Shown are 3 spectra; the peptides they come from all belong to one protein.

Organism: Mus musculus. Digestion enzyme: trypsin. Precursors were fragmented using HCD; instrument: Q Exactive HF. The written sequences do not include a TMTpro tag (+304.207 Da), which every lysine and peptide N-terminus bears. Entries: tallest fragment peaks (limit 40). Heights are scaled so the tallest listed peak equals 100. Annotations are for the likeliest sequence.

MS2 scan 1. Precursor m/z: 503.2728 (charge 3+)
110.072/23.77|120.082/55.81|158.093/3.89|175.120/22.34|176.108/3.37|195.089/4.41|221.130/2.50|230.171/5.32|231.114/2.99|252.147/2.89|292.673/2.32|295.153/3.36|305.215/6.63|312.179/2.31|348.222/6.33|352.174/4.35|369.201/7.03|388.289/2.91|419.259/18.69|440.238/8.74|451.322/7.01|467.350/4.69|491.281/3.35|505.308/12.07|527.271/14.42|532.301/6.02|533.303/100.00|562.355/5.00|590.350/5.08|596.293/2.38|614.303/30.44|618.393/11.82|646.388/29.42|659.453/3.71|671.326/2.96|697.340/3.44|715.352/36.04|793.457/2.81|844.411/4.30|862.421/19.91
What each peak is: 533.303 is b2 | 120.082 is imm F | 715.352 is y7 | 614.303 is y6 | 646.388 is b3 | 110.072 is imm H | 175.120 is y1 | 862.421 is y8 | 419.259 is b1 | 527.271 is y5 | 505.308 is a2 | 618.393 is a3 | 440.238 is y4 | 369.201 is y3 | 305.215 is tag ion | 195.089 is int GH | 352.174 is y3-NH3 | 844.411 is y8-H2O | 158.093 is y1-NH3 | 697.340 is y7-H2O | 295.153 is y2-NH3 | 793.457 is b4 | 596.293 is y6-H2O | 312.179 is y2
Peptide call: NNLFTSSAGHR, secure

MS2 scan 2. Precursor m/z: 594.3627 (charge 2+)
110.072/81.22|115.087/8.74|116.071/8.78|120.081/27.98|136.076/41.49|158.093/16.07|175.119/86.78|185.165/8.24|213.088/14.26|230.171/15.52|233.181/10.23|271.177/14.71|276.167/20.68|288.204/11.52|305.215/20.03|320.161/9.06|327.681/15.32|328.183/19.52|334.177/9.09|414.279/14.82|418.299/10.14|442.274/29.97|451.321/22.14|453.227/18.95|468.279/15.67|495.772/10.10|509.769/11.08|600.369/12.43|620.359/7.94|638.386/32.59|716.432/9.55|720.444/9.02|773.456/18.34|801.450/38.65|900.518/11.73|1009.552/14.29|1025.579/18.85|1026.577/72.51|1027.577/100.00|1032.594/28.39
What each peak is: 175.119 is y1 | 136.076 is imm Y | 801.450 is b4 | 638.386 is b3 | 305.215 is tag ion | 773.456 is a4 | 158.093 is y1-NH3 | 468.279 is b1 | 271.177 is y2-NH3 | 900.518 is b5 | 288.204 is y2 | 334.177 is int IGY | 320.161 is int GYV | 720.444 is y6
Peptide call: YIGYVIR, secure

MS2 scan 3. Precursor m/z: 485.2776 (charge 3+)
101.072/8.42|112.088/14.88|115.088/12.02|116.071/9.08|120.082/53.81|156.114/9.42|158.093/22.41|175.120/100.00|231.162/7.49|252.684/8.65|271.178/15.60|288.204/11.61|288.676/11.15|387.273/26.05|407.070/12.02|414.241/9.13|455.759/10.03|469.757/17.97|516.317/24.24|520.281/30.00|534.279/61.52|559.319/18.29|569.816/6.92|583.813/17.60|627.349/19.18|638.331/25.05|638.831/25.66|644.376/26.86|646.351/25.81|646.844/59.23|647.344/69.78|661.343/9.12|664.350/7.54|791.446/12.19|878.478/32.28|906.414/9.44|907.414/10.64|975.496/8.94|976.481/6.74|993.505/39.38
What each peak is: 175.120 is y1 | 534.279 is b6²⁺ | 120.082 is imm F | 993.505 is y8 | 878.478 is y7 | 644.376 is y5 | 387.273 is y3 | 646.351 is b3-NH3 | 516.317 is y4 | 158.093 is y1-NH3 | 627.349 is y5-NH3 | 559.319 is b2-NH3 | 469.757 is b5²⁺ | 583.813 is b7²⁺ | 271.178 is y2-NH3 | 112.088 is imm R-NH3 | 791.446 is y6 | 288.204 is y2 | 288.676 is b2²⁺ | 975.496 is y8-H2O | 101.072 is imm Q | 231.162 is b1²⁺ | 976.481 is y8-NH3
Peptide call: RDSFQEVLR, secure

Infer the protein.
Collagen alpha-3(VI) chain (Col6a3, E9PWQ3).